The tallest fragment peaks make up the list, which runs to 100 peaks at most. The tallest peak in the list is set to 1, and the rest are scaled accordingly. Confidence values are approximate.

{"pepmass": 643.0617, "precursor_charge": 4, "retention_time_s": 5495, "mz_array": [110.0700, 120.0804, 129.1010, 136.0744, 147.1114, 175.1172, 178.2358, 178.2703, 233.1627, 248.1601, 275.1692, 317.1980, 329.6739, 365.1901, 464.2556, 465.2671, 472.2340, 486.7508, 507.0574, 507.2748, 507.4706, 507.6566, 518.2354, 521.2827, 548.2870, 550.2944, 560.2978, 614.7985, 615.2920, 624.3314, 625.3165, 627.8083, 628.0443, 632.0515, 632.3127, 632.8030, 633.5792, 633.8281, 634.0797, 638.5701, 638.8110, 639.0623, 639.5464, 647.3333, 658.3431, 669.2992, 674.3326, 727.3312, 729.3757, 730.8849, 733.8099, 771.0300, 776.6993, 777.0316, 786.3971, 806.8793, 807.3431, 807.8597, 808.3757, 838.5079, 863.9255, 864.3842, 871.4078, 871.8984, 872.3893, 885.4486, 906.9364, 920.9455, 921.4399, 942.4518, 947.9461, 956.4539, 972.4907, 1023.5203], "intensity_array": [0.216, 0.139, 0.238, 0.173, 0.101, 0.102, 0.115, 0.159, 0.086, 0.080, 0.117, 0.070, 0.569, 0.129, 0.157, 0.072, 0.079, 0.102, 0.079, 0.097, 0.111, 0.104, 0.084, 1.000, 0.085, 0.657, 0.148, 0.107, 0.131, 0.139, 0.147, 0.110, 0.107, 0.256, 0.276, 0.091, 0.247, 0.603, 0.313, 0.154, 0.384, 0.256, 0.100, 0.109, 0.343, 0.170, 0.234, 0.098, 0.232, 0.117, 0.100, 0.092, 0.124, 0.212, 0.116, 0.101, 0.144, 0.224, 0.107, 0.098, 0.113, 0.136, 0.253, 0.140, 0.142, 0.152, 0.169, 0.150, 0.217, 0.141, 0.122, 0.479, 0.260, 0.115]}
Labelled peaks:
| m/z | ion |
|---|---|
| 175.12 | y1 +R |
| 317.20 | y3 +AA |
| 464.26 | y4 +F |
| 521.28 | y5 +G |
| 658.34 | y6 +H |
| 329.67 | y6++ |
| 729.38 | y7 +A |
| 365.19 | y7++ |
| 972.49 | y10 +SGV |
| 486.75 | y10++ |
| 560.30 | y11++ +F |
| 674.33 | y13++ +DL |
| 730.88 | y14++ +L |
| 776.70 | y21+++ |
| 669.30 | b11++ |
| 871.41 | b15++ |
| 920.95 | b16++ +V |
| 956.45 | b17++ +A |
| 786.40 | y15-NH3++ |
| 947.95 | b17-NH3++ |
| 638.57 | parent-H2O++++ |
| 638.81 | parent-NH3++++ |
| 110.07 | Imm-H |
| 120.08 | Imm-F |
| 136.07 | Imm-Y |
| 639.06 | parent-NH3++++ iso1 |
| 777.03 | y21+++ iso1 |
| 921.44 | b16++ iso1 |
ID: LKDNHATYQLDLFSGVAHGFAAR plus a calcium ion in place of two protons (+37.947 Da), site not determined, probability 90%

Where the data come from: Recorded for this sample: organism: Saccharomyces cerevisiae. The proteins underwent trypsin digestion. Fragmentation = HCD.